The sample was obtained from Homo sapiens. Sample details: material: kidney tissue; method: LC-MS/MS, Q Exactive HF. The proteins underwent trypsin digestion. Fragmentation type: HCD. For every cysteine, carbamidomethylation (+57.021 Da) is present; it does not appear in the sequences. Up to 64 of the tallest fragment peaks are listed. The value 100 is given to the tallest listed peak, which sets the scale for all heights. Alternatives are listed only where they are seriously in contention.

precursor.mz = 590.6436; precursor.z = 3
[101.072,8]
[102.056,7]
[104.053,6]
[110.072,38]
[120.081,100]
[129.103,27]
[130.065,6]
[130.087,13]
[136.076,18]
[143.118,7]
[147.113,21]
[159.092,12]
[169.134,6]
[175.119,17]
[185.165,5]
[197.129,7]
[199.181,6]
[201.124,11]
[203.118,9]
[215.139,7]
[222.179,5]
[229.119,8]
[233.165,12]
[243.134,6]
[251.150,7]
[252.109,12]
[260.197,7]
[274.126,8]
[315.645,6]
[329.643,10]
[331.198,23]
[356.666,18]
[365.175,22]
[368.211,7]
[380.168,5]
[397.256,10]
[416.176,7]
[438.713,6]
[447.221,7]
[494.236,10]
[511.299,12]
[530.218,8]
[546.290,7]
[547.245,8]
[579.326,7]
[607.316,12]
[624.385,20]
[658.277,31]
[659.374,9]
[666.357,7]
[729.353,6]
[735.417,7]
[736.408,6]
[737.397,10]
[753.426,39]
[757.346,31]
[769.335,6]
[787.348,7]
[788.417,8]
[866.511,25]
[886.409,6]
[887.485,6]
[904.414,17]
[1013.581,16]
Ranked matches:
1) FMHNQVFIELNHIK: 0.99
Monoisotopic mass: 1768.9083 Da; Matched intensity: 64%; Cleavages seen: 11 of 13; Protein: MAP kinase-activating death domain protein (MADD, Q8WXG6)
Fragment ions:
147.11	y1
260.20	y2
397.26	y3
511.30	y4
624.39	y5
753.43	y6
866.51	y7
1013.58	y8
416.18	b3
530.22	b4
658.28	b5
329.64	b5++
757.35	b6
904.41	b7
129.10	y1-H2O
130.09	y1-NH3
735.42	y6-H2O
368.21	y6-H2O++
737.40	y12-H2O++
886.41	b7-H2O
729.35	a6
215.14	internal IE-CO
243.13	internal IE
251.15	internal HI
252.11	internal HN
380.17	internal HNQ
494.24	internal ELNH
101.07	Q immonium
102.06	E immonium
104.05	M immonium
110.07	H immonium
120.08	F immonium